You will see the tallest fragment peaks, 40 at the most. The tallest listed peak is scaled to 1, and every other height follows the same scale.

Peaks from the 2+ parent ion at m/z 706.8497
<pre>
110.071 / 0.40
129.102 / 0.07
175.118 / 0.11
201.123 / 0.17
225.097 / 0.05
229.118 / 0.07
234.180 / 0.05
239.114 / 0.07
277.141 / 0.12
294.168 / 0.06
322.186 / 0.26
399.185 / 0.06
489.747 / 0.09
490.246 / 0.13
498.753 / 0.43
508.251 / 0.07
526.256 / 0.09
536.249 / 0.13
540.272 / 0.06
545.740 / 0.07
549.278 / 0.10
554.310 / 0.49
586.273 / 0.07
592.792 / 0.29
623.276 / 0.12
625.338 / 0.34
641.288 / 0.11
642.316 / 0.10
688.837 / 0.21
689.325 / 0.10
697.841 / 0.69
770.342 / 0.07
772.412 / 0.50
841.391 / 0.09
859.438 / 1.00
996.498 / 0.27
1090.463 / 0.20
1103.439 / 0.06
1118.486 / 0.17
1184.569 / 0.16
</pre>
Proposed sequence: EVSTHSFAPGAGPR
Probability: 99%
Chemical formula: C61H93N19O20
Calculated monoisotopic mass: 1411.6844 Da
Bonds covered: 9 of 13
Protein: 6-phosphogluconolactonase (BATR1942_04190, A0ABN3Z899)
Observed mass: 1411.685 Da
Order not shown by the fragments: P9-P13
Peak labels: {"imm H": 110.071, "y1": 175.118, "a2": 201.123, "int. HS": 225.097, "b2": 229.118, "int. TH": 239.114, "b4-H2O": 399.185, "y10-H2O++": 489.747, "y10-NH3++": 490.246, "y10++": 498.753, "b5-H2O": 536.249, "y11-H2O++": 540.272, "y11++": 549.278, "y6": 554.310, "y12++": 592.792, "b6-H2O": 623.276, "y7": 625.338, "b6": 641.288, "y13++": 642.316, "precursor-H2O++": 697.841, "b7-H2O": 770.342, "y8": 772.412, "b8-H2O": 841.391, "y9": 859.438, "y10": 996.498, "y12": 1184.569}

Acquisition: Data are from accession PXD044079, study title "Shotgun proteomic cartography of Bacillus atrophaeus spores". The material is from Bacillus atrophaeus ATCC 9372. Spore proteins briefly migrated on SDS-PAGE, excised as a single band, trypsin digested, and analysed by LC-MS/MS on a Q Exactive HF. Recorded for this sample: strain: ATCC 9372; material: spores; extract: SDS-PAGE single band, trypsin digest. The peptides come from proteins digested with trypsin. These spectra were measured on Q Exactive HF.